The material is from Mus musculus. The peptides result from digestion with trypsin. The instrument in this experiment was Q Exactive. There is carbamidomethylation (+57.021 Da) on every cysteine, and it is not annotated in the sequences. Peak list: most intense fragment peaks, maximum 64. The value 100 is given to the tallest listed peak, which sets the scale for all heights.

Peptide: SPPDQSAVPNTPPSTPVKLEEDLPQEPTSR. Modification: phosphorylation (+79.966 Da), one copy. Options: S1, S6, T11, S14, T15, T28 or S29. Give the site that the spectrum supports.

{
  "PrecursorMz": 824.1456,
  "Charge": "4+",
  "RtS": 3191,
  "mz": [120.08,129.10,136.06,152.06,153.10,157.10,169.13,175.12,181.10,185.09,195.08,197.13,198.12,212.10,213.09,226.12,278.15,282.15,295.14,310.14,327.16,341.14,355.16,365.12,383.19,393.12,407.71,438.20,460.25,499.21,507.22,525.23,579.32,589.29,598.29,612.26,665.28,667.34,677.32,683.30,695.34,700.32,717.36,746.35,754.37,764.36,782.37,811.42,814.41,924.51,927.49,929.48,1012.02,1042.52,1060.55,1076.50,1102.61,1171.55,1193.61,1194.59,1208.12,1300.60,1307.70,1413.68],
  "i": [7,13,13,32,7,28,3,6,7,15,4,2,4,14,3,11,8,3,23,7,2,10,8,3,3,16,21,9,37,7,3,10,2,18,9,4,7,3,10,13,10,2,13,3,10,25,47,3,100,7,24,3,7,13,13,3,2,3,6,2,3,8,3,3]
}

Modified at T11: SPPDQSAVPNT[Phospho]PPSTPVKLEEDLPQEPTSR. Ion(s) y18^2 at 1012.02 and y19^2 at 1060.55: match for T11, no match for S14. A modification at T11 accounts for y18^2 at 1012.02 and y19^2 at 1060.55, whereas one at T15 does not. On the basis of b6 at 612.26, b7 at 683.30 and b8 at 782.37, the site that fits is T11, not S6.

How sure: 0.98
Ions assigned: 157.10 [a2]; 169.13 [internal VP-CO]; 175.12 [y1]; 185.09 [b2]; 197.13 [internal VP]; 198.12 [internal PQ-CO]; 212.10 [internal PN]; 213.09 [internal PD]; 226.12 [internal PQ]; 282.15 [b3]; 310.14 [internal PPD]; 341.14 [internal PDQ]; 355.16 [internal PQE]; 383.19 [internal PPST]; 393.12 [internal PNT[Phospho]]; 407.71 [y7^2]; 438.20 [internal PPDQ]; 460.25 [y4]; 499.21 [internal PDQSA]; 507.22 [b5-H2O]; 525.23 [b5]; 579.32 [internal PPSTPV]; 589.29 [y5]; 598.29 [internal PDQSAV]; 612.26 [b6]; 665.28 [b7-H2O]; 683.30 [b7]; 700.32 [y6-NH3]; 717.36 [y6]; 754.37 [a8]; 764.36 [b8-H2O]; 782.37 [b8]; 814.41 [y7]; 927.49 [y8]; 1012.02 [y18^2]; 1042.52 [y9]; 1060.55 [y19^2]; 1076.50 [b11-H3PO4]; 1171.55 [y10]; 1300.60 [y11]; 1413.68 [y12]